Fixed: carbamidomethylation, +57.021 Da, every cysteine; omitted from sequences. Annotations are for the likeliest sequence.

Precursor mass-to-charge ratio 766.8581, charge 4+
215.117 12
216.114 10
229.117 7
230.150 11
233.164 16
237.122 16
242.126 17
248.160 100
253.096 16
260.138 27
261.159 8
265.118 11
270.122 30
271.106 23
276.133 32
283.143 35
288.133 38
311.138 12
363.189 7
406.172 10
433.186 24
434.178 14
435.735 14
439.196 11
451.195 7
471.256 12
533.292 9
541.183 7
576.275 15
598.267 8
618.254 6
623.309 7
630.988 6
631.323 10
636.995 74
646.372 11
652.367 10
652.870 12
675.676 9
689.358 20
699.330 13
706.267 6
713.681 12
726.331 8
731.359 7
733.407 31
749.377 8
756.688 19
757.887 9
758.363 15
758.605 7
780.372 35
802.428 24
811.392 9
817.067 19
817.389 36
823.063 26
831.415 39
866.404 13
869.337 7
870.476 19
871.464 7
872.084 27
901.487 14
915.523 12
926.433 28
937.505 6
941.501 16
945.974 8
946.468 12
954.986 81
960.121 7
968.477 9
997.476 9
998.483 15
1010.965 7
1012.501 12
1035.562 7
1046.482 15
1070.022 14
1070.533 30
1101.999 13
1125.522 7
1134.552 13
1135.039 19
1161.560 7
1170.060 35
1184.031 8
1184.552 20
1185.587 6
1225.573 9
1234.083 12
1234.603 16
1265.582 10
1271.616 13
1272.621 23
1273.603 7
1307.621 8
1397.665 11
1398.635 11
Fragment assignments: 248.160 = y2 +TK, 363.189 = y3 +D, 533.292 = y5 +GL, 646.372 = y6 +L, 733.407 = y7 +S, 870.476 = y8 +H, 435.735 = y8(2+), 941.501 = y9 +A, 471.256 = y9(2+), 1070.533 = y10 +E, 954.986 = y18(2+), 636.995 = y18(3+), 1012.501 = y19(2+) +D, 1070.022 = y20(2+) +D, 713.681 = y20(3+), 1134.552 = y21(2+) +E, 756.688 = y21(3+), 1170.060 = y22(2+) +A, 780.372 = y22(3+), 1234.083 = y23(2+) +Q, 823.063 = y23(3+), 1307.621 = y24(2+) +F, 872.084 = y24(3+), 926.433 = y25(3+) +Y, 960.121 = y26(3+) +T, 288.133 = b2 +WT, 451.195 = b3 +Y, 598.267 = b4 +F, 726.331 = b5 +Q, 230.150 = y2-18, 945.974 = y18-18(2+), 946.468 = y18-17(2+), 1125.522 = y21-18(2+), 1161.560 = y22-17(2+), 1225.573 = y23-17(2+), 270.122 = b2-18, 433.186 = b3-18, 260.138 = a2, 229.117 = int. LD, 237.122 = int. TY-28, 265.118 = int. TY, 276.133 = int. FQ, 283.143 = int. YF-28, 311.138 = int. YF, 439.196 = int. YFQ
Candidate: WTYFQAEDDPGREQTGLEAHSLGLDTK - very strong
Bond coverage: 17 of 26
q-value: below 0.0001
Order not fixed by the main ion series: P10-L17, G23-L24, T26-K27

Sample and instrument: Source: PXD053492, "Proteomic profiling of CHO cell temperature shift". Sample source (organism): Cricetulus griseus. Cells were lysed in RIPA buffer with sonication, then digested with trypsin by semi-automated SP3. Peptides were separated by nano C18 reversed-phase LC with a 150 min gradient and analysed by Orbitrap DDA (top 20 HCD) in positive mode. Sample details: strain: CHO-K1 (monoclonal antibody producing); material: cells; medium: SFM-II; treatment: temperature shift to 31 °C. Cleaved with trypsin. MS2 spectra: HCD, acquired on Orbitrap Eclipse.